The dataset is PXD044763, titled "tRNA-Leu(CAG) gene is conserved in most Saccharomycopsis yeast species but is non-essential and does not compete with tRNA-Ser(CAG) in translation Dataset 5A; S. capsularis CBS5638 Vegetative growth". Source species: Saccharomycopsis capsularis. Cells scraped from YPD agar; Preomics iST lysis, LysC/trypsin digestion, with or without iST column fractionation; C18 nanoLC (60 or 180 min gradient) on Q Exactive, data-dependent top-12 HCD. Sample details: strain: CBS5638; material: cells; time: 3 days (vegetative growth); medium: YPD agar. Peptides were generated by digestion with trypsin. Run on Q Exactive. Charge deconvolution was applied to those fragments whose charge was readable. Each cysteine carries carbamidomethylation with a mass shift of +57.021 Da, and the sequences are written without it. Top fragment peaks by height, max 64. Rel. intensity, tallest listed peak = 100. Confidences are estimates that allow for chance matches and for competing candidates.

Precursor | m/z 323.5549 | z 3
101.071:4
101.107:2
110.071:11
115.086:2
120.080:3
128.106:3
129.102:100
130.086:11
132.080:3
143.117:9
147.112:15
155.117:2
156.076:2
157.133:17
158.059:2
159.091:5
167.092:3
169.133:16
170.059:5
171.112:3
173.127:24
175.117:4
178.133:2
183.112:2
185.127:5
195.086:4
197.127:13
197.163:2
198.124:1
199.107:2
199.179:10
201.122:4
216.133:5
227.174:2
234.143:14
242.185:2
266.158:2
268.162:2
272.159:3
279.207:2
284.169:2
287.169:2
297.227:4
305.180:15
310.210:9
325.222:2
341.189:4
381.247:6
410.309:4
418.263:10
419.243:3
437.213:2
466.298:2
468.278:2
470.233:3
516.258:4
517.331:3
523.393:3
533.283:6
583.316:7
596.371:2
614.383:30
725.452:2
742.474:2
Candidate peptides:
1. IIKPVLASK [almost certain]
Molecular formula: C46H85N11O11
Monoisotopic mass: 967.6430 Da
Precursor mass error: -0.1 ppm
Intensity explained: 60%
Measured neutral mass: 967.643 Da
Annotated peaks:
147.112  y1
234.143  y2
305.180  y3
418.263  y4
517.331  y5
614.383  y6
742.474  y7
227.174  b2
129.102  y1-H2O
130.086  y1-NH3
216.133  y2-H2O
287.169  y3-H2O
201.122  y4-NH3++
596.371  y6-H2O
725.452  y7-NH3
169.133  b3-H2O++
199.179  a2
272.159  int LAS
310.210  int PVL
325.222  int KPV
381.247  int PVLA
468.278  int PVLAS
101.107  Imm-K